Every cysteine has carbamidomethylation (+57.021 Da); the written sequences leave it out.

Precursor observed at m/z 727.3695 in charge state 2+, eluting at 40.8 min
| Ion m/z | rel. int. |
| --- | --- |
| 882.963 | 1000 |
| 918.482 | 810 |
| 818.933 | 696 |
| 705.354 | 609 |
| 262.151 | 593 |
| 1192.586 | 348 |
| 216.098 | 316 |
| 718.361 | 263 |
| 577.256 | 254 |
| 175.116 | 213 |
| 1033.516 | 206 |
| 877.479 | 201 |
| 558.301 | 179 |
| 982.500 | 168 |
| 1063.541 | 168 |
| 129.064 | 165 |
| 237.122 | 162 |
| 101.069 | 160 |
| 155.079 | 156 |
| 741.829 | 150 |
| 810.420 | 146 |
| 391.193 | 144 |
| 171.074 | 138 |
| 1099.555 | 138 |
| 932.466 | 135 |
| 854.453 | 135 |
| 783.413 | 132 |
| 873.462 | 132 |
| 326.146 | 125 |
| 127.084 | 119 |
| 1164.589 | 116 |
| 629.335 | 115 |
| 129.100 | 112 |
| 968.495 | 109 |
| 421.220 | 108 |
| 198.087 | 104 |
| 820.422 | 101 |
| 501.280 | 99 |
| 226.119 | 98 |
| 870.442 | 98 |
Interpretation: TYRTLLEGEESR
Chance of being right: 99%
Elemental formula: C61H100N18O23
Calculated monoisotopic mass: 1452.7209 Da
Backbone bonds with an ion: 6 of 11
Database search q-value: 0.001
Precursor neutral mass: 1452.724 Da
Peak assignments:
m/z 175.116: y1 +R
m/z 262.151: y2 +S
m/z 391.193: y3 +E
m/z 577.256: y5 +GE
m/z 932.466: y8 +LLE
m/z 1033.516: y9 +T
m/z 421.220: b3 +TYR
m/z 877.479: b7
m/z 1063.541: b9 +GE
m/z 1192.586: b10 +E
m/z 237.122: a2
m/z 1164.589: a10
m/z 718.361: precursor-H2O++

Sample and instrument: The sample originates from Homo sapiens. Sample details: material: healthy skin; clinical group: healthy volunteer. The digestion used trypsin. Spectra from Q Exactive, fragmentation method HCD.